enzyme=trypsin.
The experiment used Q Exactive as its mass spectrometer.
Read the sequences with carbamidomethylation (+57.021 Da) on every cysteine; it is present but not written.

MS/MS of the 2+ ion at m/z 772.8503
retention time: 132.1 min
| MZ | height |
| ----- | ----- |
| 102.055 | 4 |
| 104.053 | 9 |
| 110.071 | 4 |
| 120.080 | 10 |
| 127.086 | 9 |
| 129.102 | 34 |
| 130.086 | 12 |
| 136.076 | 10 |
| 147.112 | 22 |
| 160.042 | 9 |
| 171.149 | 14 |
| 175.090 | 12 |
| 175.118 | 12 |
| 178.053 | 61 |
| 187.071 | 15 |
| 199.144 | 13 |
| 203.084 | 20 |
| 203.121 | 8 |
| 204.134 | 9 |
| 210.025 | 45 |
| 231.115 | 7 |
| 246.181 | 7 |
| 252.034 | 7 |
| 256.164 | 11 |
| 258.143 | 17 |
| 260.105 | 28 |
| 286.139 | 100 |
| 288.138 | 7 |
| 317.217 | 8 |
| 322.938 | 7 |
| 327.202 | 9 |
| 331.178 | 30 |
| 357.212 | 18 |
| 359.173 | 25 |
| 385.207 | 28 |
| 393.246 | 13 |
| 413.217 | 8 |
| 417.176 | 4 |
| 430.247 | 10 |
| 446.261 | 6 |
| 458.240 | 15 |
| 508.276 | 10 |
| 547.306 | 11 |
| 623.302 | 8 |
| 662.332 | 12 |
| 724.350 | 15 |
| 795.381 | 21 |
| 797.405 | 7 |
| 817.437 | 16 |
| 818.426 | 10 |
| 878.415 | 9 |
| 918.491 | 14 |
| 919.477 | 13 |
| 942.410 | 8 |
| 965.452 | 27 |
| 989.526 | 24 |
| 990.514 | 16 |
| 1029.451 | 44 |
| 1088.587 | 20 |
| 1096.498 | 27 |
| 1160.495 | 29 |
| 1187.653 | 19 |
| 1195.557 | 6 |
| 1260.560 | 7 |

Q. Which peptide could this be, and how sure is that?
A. ADVVMSM(+15.99)ATDDFVK (prob. 99%)

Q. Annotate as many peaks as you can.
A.
y1: 147.112
y2: 246.181
y3: 393.246
y4: 508.276
y5: 623.302
y6: 724.350
y7: 795.381
y9: 1029.451
y10: 1160.495
b2: 187.071
b3: 286.139
b4: 385.207
y1-H2O: 129.102
y1-NH3: 130.086
y9-CH4SO: 965.452
y10-CH4SO: 1096.498
y11-CH4SO: 1195.557
a3: 258.143
a4: 357.212
imm. M: 104.053
imm. F: 120.080
Probable second peptide in the scan: AMGVVVATGVNTEIGK (2+), giving b2 203.084, y2 204.134, b3 260.105, y3 317.217, b4 359.173, y4 446.261, b5 458.240, y5 547.306, y8 817.437, y9 918.491, y10 989.526, y11 1088.587, y12 1187.653